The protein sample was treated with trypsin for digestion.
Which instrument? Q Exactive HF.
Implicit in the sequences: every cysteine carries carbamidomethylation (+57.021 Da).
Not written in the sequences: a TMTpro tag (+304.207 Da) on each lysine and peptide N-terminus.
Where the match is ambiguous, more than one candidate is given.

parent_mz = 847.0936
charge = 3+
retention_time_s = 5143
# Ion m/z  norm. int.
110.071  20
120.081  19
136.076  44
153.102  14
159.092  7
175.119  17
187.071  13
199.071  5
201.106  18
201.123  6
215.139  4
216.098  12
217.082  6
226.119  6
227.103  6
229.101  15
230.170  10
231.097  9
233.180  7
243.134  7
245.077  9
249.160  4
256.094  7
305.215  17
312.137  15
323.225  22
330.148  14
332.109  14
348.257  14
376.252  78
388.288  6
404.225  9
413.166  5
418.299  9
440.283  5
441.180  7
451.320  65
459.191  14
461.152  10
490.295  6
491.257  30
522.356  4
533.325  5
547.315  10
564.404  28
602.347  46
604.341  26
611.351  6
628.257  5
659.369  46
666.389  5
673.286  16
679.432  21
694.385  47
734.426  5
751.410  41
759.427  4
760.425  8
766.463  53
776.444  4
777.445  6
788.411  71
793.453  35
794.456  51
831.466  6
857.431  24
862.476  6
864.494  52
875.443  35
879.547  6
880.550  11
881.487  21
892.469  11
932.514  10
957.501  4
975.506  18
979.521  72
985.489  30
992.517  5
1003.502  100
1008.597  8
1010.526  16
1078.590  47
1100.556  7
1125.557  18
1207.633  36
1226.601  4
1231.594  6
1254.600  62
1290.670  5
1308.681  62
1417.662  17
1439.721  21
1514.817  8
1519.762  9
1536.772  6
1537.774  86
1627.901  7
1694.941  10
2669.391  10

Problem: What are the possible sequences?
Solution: APEGESQPMTEVDLFISTQR
Probability: 99%
Other contenders: -

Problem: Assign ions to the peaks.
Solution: 175.119 y1, 404.225 y3, 491.257 y4, 604.341 y5, 751.410 y6, 864.494 y7, 979.521 y8, 1078.590 y9, 1207.633 y10, 1308.681 y11, 1439.721 y12, 1536.772 y13, 376.252 b1, 602.347 b3, 659.369 b4, 788.411 b5, 875.443 b6, 1003.502 b7, 1100.556 b8, 1231.594 b9, 1290.670 y11-18, 857.431 b6-18, 985.489 b7-18, 348.257 a1, 975.506 a7, 187.071 int EG, 199.071 int ES-18, 201.106 int PM-28, 201.123 int IS, 216.098 int SQ, 217.082 int ES, 226.119 int QP, 227.103 int PE, 229.101 int PM, 231.097 int TE, 312.137 int PMT-18, 330.148 int PMT, 413.166 int PEGE, 459.191 int PMTE, 628.257 int PEGESQ, 673.286 int PMTEVD, 120.081 imm F, 305.215 cleaved tag
Probable co-eluting peptide: GQGFVSEDEYLEISDIK (3+), giving 451.320 y1, 490.295 b2, 547.315 b3, 564.404 y2, 679.432 y3, 694.385 b4, 766.463 y4, 793.453 b5, 879.547 y5